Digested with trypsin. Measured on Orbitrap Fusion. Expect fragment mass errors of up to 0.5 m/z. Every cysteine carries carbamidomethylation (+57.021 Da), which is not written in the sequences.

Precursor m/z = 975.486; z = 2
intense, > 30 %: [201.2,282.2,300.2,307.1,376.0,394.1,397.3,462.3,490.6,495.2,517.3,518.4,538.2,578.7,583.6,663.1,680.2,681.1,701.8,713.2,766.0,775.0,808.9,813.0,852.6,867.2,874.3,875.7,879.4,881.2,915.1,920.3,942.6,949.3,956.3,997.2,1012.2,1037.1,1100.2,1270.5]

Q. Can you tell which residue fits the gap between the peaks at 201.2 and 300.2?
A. Gap: 99.0 | Match: valine (V) | Residue mass: 99.1

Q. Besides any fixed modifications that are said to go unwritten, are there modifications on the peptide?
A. No, there is none to report.

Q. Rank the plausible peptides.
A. ISVIDKEGNQADYPLCK [99%]

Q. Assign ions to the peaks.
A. 201.2 = b2; 282.2 = b3-H2O; 300.2 = b3; 307.1 = y2; 517.3 = y4; 518.4 = y4 iso1; 680.2 = y5; 875.7 = y15 2+; 956.3 = b9; 1270.5 = b12

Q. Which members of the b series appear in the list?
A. b2, b3, b9 and b12.

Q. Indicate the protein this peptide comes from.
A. DNA-directed RNA polymerase subunit beta (rpoB, Q110H1), residues 598 to 614.